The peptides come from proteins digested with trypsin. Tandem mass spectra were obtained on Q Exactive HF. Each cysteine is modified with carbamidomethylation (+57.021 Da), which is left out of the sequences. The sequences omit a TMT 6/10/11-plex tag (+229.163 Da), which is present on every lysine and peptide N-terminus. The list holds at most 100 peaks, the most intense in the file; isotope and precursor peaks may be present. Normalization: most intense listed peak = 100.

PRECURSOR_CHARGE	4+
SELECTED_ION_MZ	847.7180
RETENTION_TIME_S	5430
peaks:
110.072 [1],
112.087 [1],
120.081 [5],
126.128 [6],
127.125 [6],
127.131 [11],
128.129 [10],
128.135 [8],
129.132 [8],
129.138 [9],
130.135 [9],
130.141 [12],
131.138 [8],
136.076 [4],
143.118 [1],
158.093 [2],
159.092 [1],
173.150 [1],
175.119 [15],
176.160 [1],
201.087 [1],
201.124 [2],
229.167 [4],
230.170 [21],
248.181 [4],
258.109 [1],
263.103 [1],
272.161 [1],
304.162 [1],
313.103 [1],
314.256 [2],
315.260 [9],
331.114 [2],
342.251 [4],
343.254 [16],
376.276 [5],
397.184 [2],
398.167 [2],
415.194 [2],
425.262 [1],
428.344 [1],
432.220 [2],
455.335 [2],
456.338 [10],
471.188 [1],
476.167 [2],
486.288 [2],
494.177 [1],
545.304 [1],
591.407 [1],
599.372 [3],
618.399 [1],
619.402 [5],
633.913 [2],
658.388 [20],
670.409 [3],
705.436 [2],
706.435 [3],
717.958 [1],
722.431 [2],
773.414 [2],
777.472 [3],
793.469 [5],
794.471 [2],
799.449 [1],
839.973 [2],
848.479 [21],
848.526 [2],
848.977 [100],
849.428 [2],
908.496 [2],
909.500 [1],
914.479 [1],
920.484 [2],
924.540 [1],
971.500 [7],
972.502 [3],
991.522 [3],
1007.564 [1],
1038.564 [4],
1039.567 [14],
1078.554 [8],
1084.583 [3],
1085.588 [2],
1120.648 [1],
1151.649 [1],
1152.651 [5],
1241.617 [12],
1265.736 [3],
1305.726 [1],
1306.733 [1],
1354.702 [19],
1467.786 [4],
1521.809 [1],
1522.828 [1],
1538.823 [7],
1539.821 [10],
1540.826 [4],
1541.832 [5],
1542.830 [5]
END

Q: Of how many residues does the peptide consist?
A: Number of residues: 30.

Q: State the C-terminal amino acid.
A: Arginine [R].

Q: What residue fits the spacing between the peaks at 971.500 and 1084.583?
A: Between the peaks lies a gap of 113.083, matching leucine or isoleucine (L/I), for which the residue mass is 113.084.

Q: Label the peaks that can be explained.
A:
175.119  y1 +R
425.262  y3 +HL
722.431  y6 +PTV
793.469  y7 +A
908.496  y8 +D
1007.564  y9 +V
1120.648  y10 +L
1305.726  y12 +GQ
486.288  b2 +QQ
599.372  b3 +L
670.409  b4 +A
799.449  b5 +E
914.479  b6 +D
971.500  b7 +G
1084.583  b8 +L
1541.832  b13
158.093  y1-NH3
110.072  immonium H
112.087  immonium R-NH3
230.170  intact tag
126.128  reporter
127.125  reporter
127.131  reporter
128.129  reporter
128.135  reporter
129.132  reporter
129.138  reporter
130.135  reporter
130.141  reporter
131.138  reporter
794.471  y7 isotope
909.500  y8 isotope
972.502  b7 isotope
1085.588  b8 isotope
1306.733  y12 isotope
1542.830  b13 isotope

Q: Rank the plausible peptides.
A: QQLAEDGLVSLSALVNSQGQLVDAPTVHLR 99%

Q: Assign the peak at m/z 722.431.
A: The m/z 722.431 peak is y6, meaning the last 6 residues (PTVHLR), charge 1+.

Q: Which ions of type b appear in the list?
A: b2, b3, b4, b5, b6, b7, b8 and b13.

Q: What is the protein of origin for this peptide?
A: Ribonuclease J (rnj, Q31M43), residues 476 to 505 (other genes whose proteins hold it: 2).